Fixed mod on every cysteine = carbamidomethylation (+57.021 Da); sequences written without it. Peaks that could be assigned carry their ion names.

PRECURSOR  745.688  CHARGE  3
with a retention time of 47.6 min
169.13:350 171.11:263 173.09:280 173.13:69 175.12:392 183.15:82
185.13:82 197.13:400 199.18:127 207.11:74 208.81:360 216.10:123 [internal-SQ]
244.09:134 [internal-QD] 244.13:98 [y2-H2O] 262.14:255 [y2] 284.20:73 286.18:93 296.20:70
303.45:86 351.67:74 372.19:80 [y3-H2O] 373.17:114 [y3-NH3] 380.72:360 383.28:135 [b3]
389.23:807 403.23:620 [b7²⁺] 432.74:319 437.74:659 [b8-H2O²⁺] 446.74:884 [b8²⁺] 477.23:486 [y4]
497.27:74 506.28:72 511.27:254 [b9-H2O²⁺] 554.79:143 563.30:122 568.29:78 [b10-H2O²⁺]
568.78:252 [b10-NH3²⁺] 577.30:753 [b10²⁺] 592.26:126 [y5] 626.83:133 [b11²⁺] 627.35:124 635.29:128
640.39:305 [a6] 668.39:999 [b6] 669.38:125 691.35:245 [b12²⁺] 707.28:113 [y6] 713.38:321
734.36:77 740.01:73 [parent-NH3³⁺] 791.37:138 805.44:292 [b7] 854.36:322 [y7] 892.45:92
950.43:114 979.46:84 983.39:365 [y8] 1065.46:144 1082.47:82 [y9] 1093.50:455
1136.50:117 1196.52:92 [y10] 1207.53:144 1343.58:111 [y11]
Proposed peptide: RIINNGHSFNVEFDDSQDK
Confidence: 99%
Chemical formula: C95H143N29O34; Calculated monoisotopic mass: 2234.0352 Da; Explained intensity: 54%; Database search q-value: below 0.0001; Neutral mass: 2234.042 Da

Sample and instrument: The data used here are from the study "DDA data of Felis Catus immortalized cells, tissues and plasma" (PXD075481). This one is from Felis catus. Sample details: material: brain tissue; health: healthy. The protease used was trypsin. Note that the data were acquired on Q Exactive HF with HCD fragmentation.